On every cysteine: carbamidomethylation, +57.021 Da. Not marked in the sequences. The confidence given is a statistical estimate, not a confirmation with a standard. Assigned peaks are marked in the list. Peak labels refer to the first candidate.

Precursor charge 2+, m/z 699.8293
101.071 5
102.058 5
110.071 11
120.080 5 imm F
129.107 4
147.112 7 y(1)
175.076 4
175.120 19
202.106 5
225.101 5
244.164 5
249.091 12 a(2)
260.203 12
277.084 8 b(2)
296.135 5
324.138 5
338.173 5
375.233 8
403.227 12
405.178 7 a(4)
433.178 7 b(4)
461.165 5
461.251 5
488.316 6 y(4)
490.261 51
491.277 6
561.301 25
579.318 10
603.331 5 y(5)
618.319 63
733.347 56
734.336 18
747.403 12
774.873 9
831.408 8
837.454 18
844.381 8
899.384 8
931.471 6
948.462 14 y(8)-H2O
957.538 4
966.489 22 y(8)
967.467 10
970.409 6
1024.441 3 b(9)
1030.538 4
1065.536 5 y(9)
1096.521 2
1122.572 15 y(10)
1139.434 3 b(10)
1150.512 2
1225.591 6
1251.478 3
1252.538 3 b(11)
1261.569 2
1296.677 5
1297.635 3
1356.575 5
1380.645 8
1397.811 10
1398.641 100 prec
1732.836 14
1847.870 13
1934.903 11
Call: M[+15.9949]EGVESFDIDIK (99%)
Modified residues: oxidation on M1; Calculated monoisotopic mass: 1397.6384 Da; Bonds covered: 8 of 11; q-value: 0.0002; Observed mass: 1397.644 Da

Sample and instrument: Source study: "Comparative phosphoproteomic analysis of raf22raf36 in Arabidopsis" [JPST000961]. Species: Arabidopsis thaliana. Proteolysis: trypsin. Instrument for these spectra: TripleTOF 5600.